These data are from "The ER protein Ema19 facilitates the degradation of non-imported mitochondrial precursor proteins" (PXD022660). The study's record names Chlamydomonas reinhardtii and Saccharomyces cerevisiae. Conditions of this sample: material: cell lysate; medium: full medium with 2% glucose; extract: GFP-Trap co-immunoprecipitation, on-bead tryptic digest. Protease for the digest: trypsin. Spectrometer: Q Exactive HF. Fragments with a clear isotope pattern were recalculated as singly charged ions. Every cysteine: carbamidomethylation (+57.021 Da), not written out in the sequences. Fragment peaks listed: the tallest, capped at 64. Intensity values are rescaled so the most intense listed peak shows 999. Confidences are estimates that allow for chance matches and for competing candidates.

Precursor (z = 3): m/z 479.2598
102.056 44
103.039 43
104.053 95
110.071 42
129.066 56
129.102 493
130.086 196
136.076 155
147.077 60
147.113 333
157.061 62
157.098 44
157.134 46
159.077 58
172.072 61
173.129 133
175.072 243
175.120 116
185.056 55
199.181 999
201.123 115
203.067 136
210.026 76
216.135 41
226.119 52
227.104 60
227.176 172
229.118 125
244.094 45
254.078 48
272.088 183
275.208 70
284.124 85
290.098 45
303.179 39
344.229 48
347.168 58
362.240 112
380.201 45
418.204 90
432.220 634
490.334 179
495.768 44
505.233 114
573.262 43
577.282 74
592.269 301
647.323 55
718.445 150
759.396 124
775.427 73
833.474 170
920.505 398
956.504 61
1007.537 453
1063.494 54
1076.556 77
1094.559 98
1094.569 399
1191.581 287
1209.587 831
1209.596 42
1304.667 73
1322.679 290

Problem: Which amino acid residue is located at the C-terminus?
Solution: Lysine (K)

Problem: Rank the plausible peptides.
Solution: IIDSSSDLDKSKK (99%)

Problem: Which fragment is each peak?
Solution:
129.102 → y1-18
130.086 → y1-17
147.077 → int. SS-28
147.113 → y1
157.061 → int. SS-18
175.072 → int. SS
185.056 → int. DS-18
199.181 → a2
201.123 → int. ID-28
203.067 → int. DS
216.135 → int. KS
227.176 → b2
229.118 → int. ID
272.088 → int. DSS-18
275.208 → y2
290.098 → int. DSS
344.229 → y3-18
362.240 → y3
490.334 → y4
718.445 → y6
833.474 → y7
920.505 → y8
1007.537 → y9
1076.556 → y10-18
1094.569 → y10
1191.581 → y11-18
1209.596 → y11
1304.667 → y12-18
1322.679 → y12

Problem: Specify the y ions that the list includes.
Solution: y1, y2, y3, y4, y6, y7, y8, y9, y10, y11 and y12.

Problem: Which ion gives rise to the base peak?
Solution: m/z 199.181 represents a2, namely the first 2 residues (II), charge 1+, minus CO.

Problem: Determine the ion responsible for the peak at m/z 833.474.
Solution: m/z 833.474 represents y7, namely the last 7 residues (DLDKSKK), charge 1+.

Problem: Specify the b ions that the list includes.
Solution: b2.